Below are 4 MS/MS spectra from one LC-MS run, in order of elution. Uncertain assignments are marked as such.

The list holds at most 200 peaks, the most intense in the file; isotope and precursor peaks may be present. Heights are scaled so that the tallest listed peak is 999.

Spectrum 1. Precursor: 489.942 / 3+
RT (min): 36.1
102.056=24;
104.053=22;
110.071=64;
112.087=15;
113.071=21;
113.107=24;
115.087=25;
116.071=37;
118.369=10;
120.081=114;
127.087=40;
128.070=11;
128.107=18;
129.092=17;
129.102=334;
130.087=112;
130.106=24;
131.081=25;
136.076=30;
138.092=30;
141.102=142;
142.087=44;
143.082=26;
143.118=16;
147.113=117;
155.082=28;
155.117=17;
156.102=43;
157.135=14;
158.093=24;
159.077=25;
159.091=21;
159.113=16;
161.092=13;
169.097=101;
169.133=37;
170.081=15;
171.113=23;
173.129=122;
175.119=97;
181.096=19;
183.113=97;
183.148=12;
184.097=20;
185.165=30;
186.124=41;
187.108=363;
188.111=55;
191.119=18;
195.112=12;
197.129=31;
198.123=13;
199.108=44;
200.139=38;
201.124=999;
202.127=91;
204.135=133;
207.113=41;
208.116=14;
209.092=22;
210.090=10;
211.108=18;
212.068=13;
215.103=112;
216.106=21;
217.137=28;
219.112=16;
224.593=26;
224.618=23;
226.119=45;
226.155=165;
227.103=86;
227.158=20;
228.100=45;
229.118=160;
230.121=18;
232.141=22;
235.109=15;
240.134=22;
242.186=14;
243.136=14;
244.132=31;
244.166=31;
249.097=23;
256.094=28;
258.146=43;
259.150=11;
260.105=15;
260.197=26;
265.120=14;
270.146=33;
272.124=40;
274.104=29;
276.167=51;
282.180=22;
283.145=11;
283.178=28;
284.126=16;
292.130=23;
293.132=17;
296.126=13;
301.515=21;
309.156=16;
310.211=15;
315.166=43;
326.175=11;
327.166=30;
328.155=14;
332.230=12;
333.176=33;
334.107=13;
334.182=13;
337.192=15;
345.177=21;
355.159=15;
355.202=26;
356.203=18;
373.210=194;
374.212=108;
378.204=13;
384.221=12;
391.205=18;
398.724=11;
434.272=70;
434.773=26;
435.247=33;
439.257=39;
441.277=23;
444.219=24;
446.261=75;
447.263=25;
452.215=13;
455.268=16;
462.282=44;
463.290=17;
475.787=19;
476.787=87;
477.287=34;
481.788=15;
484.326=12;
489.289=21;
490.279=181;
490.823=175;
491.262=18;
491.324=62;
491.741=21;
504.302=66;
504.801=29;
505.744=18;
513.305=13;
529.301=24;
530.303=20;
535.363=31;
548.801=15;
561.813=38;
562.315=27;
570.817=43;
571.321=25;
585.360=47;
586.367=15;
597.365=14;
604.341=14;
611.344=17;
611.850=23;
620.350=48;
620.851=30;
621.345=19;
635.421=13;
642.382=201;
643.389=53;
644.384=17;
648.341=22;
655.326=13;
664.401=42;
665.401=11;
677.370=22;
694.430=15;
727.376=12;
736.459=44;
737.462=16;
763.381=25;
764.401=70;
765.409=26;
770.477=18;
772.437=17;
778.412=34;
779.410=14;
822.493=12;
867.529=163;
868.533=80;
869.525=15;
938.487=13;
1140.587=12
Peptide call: DLVDGTPKPVLE(cam)K
Chance of being right: 55%
Also possible: DLVDGTPKPVLEK(cam) (confidence 20%); anything else (confidence 25%)
The site of the modification is ambiguous.
Neutral mass: 1466.804 Da
Ion assignments for the first candidate: 147.113 -> y1, 333.176 -> y2, 446.261 -> y3, 642.382 -> y5, 770.477 -> y6, 867.529 -> y7, 434.272 -> y7++, 513.305 -> y9++, 570.817 -> y10++, 620.350 -> y11++, 229.118 -> b2, 129.102 -> y1-H2O, 130.087 -> y1-NH3, 315.166 -> y2-H2O, 475.787 -> y8-H2O++, 504.302 -> y9-H2O++, 561.813 -> y10-H2O++, 611.344 -> y11-H2O++, 211.108 -> b2-H2O, 201.124 -> a2, 256.094 -> internal DGT-H2O, 272.124 -> internal VDG, 274.104 -> internal DGT, 310.211 -> internal PVL, 384.221 -> internal GTPK, 535.363 -> internal PKPVL, 130.106 -> y1-H2O 13C, 202.127 -> a2 13C, 230.121 -> b2 13C, 334.182 -> y2 13C, 434.773 -> y7++ 13C, 447.263 -> y3 13C, 504.801 -> y9-H2O++ 13C, 562.315 -> y10-H2O++ 13C, 571.321 -> y10++ 13C, 611.850 -> y11-H2O++ 13C, 620.851 -> y11++ 13C, 643.389 -> y5 13C, 868.533 -> y7 13C

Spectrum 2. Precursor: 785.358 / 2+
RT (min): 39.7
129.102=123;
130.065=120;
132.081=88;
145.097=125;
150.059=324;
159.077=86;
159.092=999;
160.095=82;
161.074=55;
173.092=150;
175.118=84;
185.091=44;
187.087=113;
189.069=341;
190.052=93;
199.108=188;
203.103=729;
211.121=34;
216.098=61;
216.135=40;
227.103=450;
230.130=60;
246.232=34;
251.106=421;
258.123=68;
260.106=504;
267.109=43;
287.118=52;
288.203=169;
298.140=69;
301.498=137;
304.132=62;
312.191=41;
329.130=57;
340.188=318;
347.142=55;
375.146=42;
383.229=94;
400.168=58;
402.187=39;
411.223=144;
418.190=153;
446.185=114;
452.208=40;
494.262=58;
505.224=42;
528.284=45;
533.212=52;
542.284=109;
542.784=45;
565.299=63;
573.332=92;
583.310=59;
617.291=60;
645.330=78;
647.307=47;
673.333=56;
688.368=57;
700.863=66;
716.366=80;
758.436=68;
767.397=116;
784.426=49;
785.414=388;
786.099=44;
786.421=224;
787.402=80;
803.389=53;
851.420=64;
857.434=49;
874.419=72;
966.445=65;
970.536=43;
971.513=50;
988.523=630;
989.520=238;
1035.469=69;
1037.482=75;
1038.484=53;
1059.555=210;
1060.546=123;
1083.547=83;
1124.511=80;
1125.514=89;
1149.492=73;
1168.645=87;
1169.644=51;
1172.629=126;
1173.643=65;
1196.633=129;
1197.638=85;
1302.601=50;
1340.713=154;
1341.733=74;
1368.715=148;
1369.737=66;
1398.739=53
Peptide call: MGAWSADSKTNVATM
Chance of being right: 99%
Molecular formula: C65H104N18O23S2
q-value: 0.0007
Neutral mass: 1568.701 Da
Ion assignments: 150.059 -> y1, 251.106 -> y2, 851.420 -> y8, 966.445 -> y9, 1037.482 -> y10, 1124.511 -> y11, 189.069 -> b2, 260.106 -> b3, 446.185 -> b4, 533.212 -> b5, 1035.469 -> b10, 1149.492 -> b11, 304.132 -> y3-H2O, 1302.601 -> b13-NH3, 161.074 -> a2, 418.190 -> a4, 505.224 -> a5, 159.092 -> Imm-W, 160.095 -> Imm-W 13C, 1038.484 -> y10 13C, 1125.514 -> y11 13C

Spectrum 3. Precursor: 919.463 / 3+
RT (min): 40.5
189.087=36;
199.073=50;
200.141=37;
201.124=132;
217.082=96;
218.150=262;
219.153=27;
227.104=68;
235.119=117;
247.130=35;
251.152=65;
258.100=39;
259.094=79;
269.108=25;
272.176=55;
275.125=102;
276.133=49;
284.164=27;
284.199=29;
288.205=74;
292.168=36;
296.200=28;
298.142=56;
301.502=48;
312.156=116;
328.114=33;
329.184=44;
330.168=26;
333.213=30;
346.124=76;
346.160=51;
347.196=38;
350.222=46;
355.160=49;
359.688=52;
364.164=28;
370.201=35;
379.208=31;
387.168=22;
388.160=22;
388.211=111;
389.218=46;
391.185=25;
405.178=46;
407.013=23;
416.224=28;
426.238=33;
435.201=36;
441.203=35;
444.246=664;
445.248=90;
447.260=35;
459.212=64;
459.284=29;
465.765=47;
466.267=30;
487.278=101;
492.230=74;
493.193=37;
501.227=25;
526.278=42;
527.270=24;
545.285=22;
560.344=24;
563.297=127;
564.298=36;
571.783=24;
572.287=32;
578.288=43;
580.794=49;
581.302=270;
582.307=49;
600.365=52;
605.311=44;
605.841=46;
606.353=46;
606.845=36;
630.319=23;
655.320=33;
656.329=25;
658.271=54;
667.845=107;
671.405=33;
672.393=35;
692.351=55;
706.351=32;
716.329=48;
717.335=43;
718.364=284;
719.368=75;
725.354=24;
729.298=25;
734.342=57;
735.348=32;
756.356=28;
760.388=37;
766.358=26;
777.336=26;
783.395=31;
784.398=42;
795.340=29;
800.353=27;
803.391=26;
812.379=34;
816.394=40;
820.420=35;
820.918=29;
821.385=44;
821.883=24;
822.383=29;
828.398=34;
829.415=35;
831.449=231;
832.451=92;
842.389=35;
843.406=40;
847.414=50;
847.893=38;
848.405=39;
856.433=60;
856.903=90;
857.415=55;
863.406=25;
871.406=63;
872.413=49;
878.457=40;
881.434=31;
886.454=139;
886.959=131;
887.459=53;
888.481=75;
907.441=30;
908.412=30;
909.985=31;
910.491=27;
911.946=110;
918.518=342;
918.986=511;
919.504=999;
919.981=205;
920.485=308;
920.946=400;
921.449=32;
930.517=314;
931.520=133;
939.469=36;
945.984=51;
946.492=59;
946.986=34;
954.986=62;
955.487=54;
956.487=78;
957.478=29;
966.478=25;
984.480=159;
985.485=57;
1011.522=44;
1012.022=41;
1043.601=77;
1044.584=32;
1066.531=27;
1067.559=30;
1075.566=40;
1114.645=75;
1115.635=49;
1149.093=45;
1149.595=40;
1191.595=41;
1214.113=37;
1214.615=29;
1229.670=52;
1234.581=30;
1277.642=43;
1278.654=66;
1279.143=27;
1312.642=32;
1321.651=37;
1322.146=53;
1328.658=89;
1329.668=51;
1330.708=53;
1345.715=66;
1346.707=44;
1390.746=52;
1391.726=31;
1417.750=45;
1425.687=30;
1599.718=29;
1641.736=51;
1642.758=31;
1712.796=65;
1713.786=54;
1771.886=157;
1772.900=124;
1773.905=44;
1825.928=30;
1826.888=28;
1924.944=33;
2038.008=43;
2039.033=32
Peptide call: LSEEFQLHPEQSTDAIVIHHPEAK as its M+1 isotope
Chance of being right: 99%
Molecular formula: C122H187N33O40
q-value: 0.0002
Neutral mass: 2755.367 Da (M+1 peak)
Ion assignments: 218.150 -> y2, 347.196 -> y3, 444.246 -> y4, 581.302 -> y5, 718.364 -> y6, 359.688 -> y6++, 831.449 -> y7, 416.224 -> y7++, 930.517 -> y8, 465.765 -> y8++, 1043.601 -> y9, 1114.645 -> y10, 1229.670 -> y11, 1330.708 -> y12, 1417.750 -> y13, 1771.886 -> y16, 886.454 -> y16++, 954.986 -> y17++, 1011.522 -> y18++, 1075.566 -> y19++, 1149.093 -> y20++, 1321.651 -> y23++, 881.434 -> y23+++, 201.124 -> b2, 330.168 -> b3, 459.212 -> b4, 734.342 -> b6, 847.414 -> b7, 984.480 -> b8, 1425.687 -> b12, 1641.736 -> b14, 821.385 -> b14++, 1712.796 -> b15, 856.903 -> b15++, 1924.944 -> b17, 2038.008 -> b18, 200.141 -> y2-H2O, 329.184 -> y3-H2O, 426.238 -> y4-H2O, 563.297 -> y5-H2O, 945.984 -> y17-H2O++, 1066.531 -> y19-H2O++, 1312.642 -> y23-H2O++, 312.156 -> b3-H2O, 441.203 -> b4-H2O, 716.329 -> b6-H2O, 829.415 -> b7-H2O, 966.478 -> b8-H2O, 812.379 -> b14-H2O++, 847.893 -> b15-H2O++, 956.487 -> a8, 189.087 -> internal ST, 199.073 -> internal SE-H2O, 217.082 -> internal SE, 227.104 -> internal PE, 235.119 -> internal HP, 247.130 -> internal HH-CO, 251.152 -> internal LH, 259.094 -> internal EE, 275.125 -> internal HH, 276.133 -> internal FQ, 284.199 -> internal AIV, 298.142 -> internal PEA, 328.114 -> internal SEE-H2O, 346.124 -> internal SEE, 350.222 -> internal VIH, 355.160 -> internal PEQ, 364.164 -> internal HPE, 379.208 -> internal QLH, 387.168 -> internal EFQ-H2O, 388.211 -> internal IHH, 389.218 -> internal FQL, 405.178 -> internal EFQ, 435.201 -> internal HPEA, 487.278 -> internal VIHH, 493.193 -> internal SEEF, 526.278 -> internal FQLH, 658.271 -> internal PEQSTD, 219.153 -> y2 13C, 445.248 -> y4 13C, 466.267 -> y8++ 13C, 564.298 -> y5-H2O 13C, 582.307 -> y5 13C, 717.335 -> b6-H2O 13C, 719.368 -> y6 13C, 735.348 -> b6 13C, 821.883 -> b14++ 13C, 822.383 -> b14++ 13C2, 832.451 -> y7 13C, 886.959 -> y16++ 13C, 887.459 -> y16++ 13C2, 931.520 -> y8 13C, 946.492 -> y17-H2O++ 13C, 946.986 -> y17-H2O++ 13C2, 955.487 -> y17++ 13C, 985.485 -> b8 13C, 1012.022 -> y18++ 13C, 1149.595 -> y20++ 13C, 1322.146 -> y23++ 13C, 1713.786 -> b15 13C, 1772.900 -> y16 13C, 1773.905 -> y16 13C2

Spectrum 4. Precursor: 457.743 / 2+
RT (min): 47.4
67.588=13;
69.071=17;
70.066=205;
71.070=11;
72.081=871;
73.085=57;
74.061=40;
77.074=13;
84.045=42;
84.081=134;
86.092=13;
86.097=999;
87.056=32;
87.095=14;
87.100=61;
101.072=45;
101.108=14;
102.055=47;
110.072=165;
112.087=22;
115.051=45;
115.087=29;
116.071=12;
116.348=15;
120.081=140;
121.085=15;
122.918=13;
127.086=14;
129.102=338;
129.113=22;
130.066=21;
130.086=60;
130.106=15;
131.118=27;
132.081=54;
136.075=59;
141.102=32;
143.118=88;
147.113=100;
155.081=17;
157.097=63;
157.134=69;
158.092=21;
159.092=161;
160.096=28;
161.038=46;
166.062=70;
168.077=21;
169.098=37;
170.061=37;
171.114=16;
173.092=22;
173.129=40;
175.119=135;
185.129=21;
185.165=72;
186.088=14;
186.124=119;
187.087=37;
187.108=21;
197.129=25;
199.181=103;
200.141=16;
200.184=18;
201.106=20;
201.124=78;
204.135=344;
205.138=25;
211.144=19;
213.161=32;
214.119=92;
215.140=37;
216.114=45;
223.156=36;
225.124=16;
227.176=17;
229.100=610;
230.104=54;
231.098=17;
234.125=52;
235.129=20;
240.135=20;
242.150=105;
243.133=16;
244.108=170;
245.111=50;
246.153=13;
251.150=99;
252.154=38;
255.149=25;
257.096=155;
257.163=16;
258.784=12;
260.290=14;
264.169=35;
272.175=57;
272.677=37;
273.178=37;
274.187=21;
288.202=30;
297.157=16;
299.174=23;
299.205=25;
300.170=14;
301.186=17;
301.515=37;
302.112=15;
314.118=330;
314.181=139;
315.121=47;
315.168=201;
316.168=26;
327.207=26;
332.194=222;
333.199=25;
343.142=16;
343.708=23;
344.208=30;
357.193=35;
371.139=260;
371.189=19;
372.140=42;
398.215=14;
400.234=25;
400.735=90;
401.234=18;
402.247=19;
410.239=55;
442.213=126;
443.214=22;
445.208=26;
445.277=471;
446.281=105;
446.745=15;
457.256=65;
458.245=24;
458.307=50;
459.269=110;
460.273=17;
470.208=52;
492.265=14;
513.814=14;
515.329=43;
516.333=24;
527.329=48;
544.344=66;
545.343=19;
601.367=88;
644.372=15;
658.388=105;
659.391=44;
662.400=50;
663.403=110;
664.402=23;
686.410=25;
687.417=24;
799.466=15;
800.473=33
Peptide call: C(pyrocam)LGGVIQGK
Chance of being right: 75%
Also possible: anything else (confidence 25%)
Neutral mass: 913.471 Da
Ion assignments: 147.113 -> y1, 204.135 -> y2, 332.194 -> y3, 445.277 -> y4, 544.344 -> y5, 601.367 -> y6, 301.186 -> y6++, 658.388 -> y7, 257.096 -> b2, 314.118 -> b3, 371.139 -> b4, 470.208 -> b5, 129.102 -> y1-H2O, 130.086 -> y1-NH3, 186.124 -> y2-H2O, 187.108 -> y2-NH3, 314.181 -> y3-H2O, 315.168 -> y3-NH3, 229.100 -> a2, 343.142 -> a4, 442.213 -> a5, 87.056 -> internal GG-CO, 115.051 -> internal GG, 143.118 -> internal LG-CO, 157.097 -> internal GV, 158.092 -> internal QG-CO, 171.114 -> internal LG, 185.165 -> internal VI-CO, 186.088 -> internal QG, 213.161 -> internal VI, 214.119 -> internal GGV, 242.150 -> internal IQ, 299.174 -> internal IQG, 72.081 -> Imm-V, 84.045 -> Imm-Q-NH3, 84.081 -> Imm-K-NH3, 86.097 -> Imm-L/I, 101.072 -> Imm-Q, 101.108 -> Imm-K, 73.085 -> Imm-V 13C, 87.100 -> Imm-L/I 13C, 205.138 -> y2 13C, 230.104 -> a2 13C, 315.121 -> b3 13C, 316.168 -> y3-NH3 13C, 333.199 -> y3 13C, 372.140 -> b4 13C, 443.214 -> a5 13C, 446.281 -> y4 13C, 545.343 -> y5 13C, 659.391 -> y7 13C

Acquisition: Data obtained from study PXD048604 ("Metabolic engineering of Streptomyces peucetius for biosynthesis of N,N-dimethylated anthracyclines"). The sample derives from Streptomyces peucetius subsp. caesius. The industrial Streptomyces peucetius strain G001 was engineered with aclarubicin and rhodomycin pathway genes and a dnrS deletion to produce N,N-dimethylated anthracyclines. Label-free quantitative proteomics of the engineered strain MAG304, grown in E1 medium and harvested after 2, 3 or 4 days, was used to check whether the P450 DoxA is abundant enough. Peptides were produced with trypsin as the protease. Spectra from Q Exactive HF, fragmentation method HCD.